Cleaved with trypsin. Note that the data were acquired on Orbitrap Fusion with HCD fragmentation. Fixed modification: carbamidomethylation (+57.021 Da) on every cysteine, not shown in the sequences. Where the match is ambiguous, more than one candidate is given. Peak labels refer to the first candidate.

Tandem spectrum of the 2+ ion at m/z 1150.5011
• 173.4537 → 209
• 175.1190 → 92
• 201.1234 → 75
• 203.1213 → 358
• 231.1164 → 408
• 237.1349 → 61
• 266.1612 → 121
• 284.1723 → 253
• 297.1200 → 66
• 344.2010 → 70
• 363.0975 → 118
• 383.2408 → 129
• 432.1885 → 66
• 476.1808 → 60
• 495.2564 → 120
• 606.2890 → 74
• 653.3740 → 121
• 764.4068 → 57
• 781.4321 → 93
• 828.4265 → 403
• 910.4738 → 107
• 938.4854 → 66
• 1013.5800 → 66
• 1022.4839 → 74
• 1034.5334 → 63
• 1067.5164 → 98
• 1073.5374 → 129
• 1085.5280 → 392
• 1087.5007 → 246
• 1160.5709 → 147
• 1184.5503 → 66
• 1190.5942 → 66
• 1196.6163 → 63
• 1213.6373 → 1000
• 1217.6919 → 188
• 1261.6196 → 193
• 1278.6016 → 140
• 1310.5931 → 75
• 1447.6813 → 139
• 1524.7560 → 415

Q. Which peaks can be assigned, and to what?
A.
284.1723	y2
383.2408	y3
653.3740	y6
781.4321	y7
910.4738	y8
1073.5374	y9
1160.5709	y10
1261.6196	y11
1447.6813	y13
231.1164	b2
344.2010	b3
266.1612	y2-H2O
764.4068	y7-NH3
203.1213	a2
363.0975	SCD internal
476.1808	ISCD internal

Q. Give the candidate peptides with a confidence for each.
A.
- MVISCDM[Oxidation]GETSYEQGNVVHK [99%]

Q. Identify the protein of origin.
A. 3-oxoacyl-[acyl-carrier-protein] reductase (fabG, D5RE93), residues 37 to 56.

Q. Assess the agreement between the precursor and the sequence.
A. The theoretical m/z is 1150.5032, which gives an error of -1.9 ppm.

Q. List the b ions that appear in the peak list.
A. b2 and b3.